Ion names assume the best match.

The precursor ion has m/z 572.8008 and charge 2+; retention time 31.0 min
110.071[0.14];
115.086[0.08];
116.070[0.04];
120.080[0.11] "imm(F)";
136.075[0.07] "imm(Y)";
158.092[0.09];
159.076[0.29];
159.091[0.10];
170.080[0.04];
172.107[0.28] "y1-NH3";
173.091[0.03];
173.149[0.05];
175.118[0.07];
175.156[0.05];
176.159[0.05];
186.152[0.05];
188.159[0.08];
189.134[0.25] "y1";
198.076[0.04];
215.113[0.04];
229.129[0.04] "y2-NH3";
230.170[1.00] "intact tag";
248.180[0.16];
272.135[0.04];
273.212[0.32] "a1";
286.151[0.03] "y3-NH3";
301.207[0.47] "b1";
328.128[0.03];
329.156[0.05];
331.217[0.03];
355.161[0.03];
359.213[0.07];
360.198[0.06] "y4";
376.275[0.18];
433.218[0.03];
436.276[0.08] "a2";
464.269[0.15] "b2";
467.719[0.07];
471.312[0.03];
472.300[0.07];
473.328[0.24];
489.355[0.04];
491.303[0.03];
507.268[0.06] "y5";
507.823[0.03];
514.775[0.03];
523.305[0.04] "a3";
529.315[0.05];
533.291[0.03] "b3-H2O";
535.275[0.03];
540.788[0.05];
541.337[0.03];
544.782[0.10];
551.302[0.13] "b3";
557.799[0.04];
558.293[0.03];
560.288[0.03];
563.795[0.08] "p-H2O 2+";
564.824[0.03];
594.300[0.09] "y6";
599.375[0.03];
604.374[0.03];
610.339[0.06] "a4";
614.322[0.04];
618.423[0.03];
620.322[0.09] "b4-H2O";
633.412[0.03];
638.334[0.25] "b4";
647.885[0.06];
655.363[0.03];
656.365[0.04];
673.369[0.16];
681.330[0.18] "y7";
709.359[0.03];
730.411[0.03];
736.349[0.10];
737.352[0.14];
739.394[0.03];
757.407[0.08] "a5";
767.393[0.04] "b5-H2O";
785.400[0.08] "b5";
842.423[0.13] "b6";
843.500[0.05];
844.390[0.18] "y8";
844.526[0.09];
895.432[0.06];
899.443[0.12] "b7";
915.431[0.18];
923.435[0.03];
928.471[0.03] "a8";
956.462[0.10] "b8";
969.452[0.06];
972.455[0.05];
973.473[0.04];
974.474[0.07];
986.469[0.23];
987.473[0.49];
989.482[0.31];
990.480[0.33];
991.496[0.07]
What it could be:
1. [TMT6plex]-AYSSFGGGR[Methyl] [0.90]
PTMs: a TMT 6/10/11-plex tag on the N-terminus and methylation on R9 | Theoretical neutral mass: 1143.5876 Da | Bonds covered: 8 of 8 | Observed mass: 1143.587 Da | Residues whose order the peaks leave open: none

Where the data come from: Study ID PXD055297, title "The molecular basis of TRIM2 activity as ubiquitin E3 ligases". Organisms in this study: Homo sapiens and Mus musculus. Lysis, reduction/alkylation, SP3 trypsin digestion, TMT isobaric labelling, pooling, offline high pH reversed-phase fractionation; nanoLC C18 with DDA on Orbitrap Fusion Lumos, positive mode. Experimental condition: method: TMT isobaric labelling, high pH reversed-phase fractionation, nanoLC-MS/MS DDA; fraction: fraction 10. Digestion was done with trypsin. Ion dissociation was performed by HCD.